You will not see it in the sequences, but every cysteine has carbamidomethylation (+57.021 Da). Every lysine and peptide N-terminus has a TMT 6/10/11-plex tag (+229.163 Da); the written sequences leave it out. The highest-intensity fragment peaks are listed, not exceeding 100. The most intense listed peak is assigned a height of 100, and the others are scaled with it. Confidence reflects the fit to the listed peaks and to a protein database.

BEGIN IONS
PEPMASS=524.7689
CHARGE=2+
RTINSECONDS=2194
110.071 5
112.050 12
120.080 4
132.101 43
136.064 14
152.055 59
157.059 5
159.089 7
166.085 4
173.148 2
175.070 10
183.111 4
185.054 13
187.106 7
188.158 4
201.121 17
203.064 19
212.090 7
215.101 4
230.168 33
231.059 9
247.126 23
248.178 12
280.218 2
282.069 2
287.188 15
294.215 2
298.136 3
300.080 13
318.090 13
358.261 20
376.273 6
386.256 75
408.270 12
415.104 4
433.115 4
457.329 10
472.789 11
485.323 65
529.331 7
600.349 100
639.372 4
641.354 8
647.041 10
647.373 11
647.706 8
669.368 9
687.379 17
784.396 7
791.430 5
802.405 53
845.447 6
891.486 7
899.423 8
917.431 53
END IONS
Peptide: GVVDSDDL - secure
PTMs: only the fixed ones
Chemical formula: C41[13C]4H74N9[15N]O18
Calculated mass: 1047.5287 Da
Precursor mass error: -5.2 ppm
Share of listed intensity explained: 70%
Protein match: Endoplasmin (HSP90B1, P14625)
Protein's organism: Homo sapiens
Measured neutral mass: 1047.523 Da
Ions assigned:
132.101	y1
175.070	int DS-28
185.054	int DS-18
187.106	int VD-28
203.064	int DS
215.101	int VD
230.168	whole tag
231.059	int DD
247.126	y2
287.188	b1
300.080	int DSD-18
318.090	int DSD
358.261	a2
386.256	b2
433.115	int DSDD
457.329	a3
485.323	b3
600.349	b4
669.368	b5-18
687.379	b5
784.396	b6-18
802.405	b6
899.423	b7-18
917.431	b7

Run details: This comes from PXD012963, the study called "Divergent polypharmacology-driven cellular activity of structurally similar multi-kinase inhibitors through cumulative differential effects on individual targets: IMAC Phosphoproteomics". In terms of species, the sample is from Homo sapiens. Recorded for this sample: strain: NCI-H1155; material: cells; health: lung cancer cell line; dose: 1 µM; time: 3 h; extract: IMAC phosphopeptide enrichment; tmt channels: DMSO vehicle, foretinib, cabozantinib (duplicates each). Proteins were cut into peptides with trypsin. Instrument used: Q Exactive.